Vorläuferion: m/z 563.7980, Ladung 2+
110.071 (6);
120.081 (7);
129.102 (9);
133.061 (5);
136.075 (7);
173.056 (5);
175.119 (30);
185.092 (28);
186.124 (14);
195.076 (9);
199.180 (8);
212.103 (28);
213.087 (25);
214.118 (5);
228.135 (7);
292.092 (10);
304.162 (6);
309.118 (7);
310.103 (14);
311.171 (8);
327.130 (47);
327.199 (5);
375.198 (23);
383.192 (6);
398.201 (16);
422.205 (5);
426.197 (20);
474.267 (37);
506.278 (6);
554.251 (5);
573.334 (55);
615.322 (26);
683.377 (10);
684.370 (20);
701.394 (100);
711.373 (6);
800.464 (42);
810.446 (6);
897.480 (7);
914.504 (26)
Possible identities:
#1 DPNVQVVAER | 99%
Theoretical neutral mass: 1125.5778 Da
Mass error: +3.2 ppm
Backbone bonds with an ion: 9 of 9
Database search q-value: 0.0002
Precursor neutral mass: 1125.581 Da
Residues the ladder does not order: none
Interpreted peaks: y1 175.119, a2 185.092, internal-NV-CO 186.124, b2-H2O 195.076, internal-PN 212.103, b2 213.087, internal-NV 214.118, internal-VQ 228.135, y2 304.162, b3-H2O 309.118, b3-NH3 310.103, internal-PNV 311.171, b3 327.130, y3 375.198, a4 398.201, b4 426.197, y4 474.267, y9++ 506.278, b5 554.251, y5 573.334, y6-H2O 683.377, y6-NH3 684.370, y6 701.394, y7 800.464, y8-NH3 897.480, y8 914.504

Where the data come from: Digested with trypsin. Note that the data were acquired on Q Exactive with HCD fragmentation.